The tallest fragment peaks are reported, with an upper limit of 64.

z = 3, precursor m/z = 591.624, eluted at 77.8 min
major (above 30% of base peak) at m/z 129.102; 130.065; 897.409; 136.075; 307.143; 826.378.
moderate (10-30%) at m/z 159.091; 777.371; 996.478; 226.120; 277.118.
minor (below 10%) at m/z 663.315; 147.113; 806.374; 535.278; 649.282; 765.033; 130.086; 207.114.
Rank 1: KFEEDKVAYENLC(+57.02)K (almost certain)
Mods: carbamidomethylation on C13
Explained intensity: 72%
Backbone bonds with an ion: 7 of 13
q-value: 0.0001
Protein: Heat shock protein 90 (hsp-90, Q18688)
Protein's organism: Caenorhabditis elegans
Neutral mass: 1771.850 Da
Peaks accounted for:
m/z 147.113: y(1)+
m/z 307.143: y(2)+
m/z 663.315: y(5)+
m/z 826.378: y(6)+
m/z 897.409: y(7)+
m/z 996.478: y(8)+
m/z 649.282: b(5)+
m/z 777.371: b(6)+
m/z 129.102: y(1)-H2O+
m/z 130.086: y(1)-NH3+
m/z 277.118: FE internal
m/z 136.075: imm Y

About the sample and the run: Organism(s): Caenorhabditis elegans. Sample conditions: material: whole animals, neuronal proteins labelled by TurboID; genotype: pkc-1(nj3) loss of function; pan-neuronal TurboID; time: young adult; extract: streptavidin-enriched proteins, total peptides. The digestion used trypsin. Acquisition details: instrument Q Exactive HF, fragmentation HCD.